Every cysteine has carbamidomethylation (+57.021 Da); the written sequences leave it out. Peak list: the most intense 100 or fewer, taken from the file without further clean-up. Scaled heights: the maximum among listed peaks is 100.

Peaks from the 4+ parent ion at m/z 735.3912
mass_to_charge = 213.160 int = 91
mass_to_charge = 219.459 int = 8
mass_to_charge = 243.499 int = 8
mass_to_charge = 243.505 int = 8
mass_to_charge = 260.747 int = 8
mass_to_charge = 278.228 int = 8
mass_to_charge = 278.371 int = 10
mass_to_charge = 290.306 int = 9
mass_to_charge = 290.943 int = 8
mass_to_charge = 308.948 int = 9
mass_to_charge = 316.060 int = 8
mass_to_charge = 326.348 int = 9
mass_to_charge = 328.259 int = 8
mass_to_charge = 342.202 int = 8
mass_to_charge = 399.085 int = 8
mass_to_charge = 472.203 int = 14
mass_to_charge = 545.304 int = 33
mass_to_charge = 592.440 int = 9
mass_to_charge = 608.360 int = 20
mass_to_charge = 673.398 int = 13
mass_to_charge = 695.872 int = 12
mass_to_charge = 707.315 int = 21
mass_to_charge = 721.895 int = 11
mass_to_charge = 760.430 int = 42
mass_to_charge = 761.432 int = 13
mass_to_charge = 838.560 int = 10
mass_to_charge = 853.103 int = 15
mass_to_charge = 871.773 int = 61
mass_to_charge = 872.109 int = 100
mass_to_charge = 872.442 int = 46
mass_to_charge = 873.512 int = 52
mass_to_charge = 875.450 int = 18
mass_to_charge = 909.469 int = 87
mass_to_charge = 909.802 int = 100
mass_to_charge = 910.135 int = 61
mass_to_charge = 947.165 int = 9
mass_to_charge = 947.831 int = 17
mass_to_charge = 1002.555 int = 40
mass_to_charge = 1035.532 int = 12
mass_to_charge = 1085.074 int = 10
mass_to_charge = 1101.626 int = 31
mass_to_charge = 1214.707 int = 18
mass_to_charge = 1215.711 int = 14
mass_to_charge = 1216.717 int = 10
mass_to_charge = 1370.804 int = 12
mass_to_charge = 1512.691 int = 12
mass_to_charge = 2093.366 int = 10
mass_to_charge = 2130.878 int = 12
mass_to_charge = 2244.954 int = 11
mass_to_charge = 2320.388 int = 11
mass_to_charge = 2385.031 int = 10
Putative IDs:
1) VLLGEEEEQRQQEGVIVELSKEQIR [99%]
Chemical formula: C125H212N36O45 | Monoisotopic mass: 2937.5407 Da | Error: -1.7 ppm | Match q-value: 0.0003 | Protein: Beta-conglycinin beta subunit 2 (CG-4, F7J077) | Protein's organism: Glycine max | Precursor neutral mass: 2937.536 Da
Matched peaks: {"909.80": "y23+++ 13C", "872.11": "y22+++ 13C", "213.16": "b2+", "909.47": "y23+++", "871.77": "y22+++", "910.14": "y23+++ 13C2", "873.51": "y7+", "872.44": "y22+++ 13C2", "760.43": "y6+", "1002.56": "y8+", "545.30": "y4+", "1101.63": "y9+", "1214.71": "y10+", "1215.71": "y10+ 13C", "673.40": "y5+", "761.43": "y6+ 13C", "1370.80": "y12+", "1216.72": "y10+ 13C2", "1085.07": "y18++", "947.17": "y24+++", "342.20": "int. IVE"}

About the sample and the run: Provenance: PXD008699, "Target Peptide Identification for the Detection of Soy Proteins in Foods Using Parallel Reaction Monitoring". The specimen is from Glycine max. Recorded for this sample: material: seed (soy ingredient); extract: Tris-HCl urea DTT PVPP buffer, tryptic digest. Digestion of the proteins employed trypsin. Fragmentation by HCD; spectra measured on Q Exactive.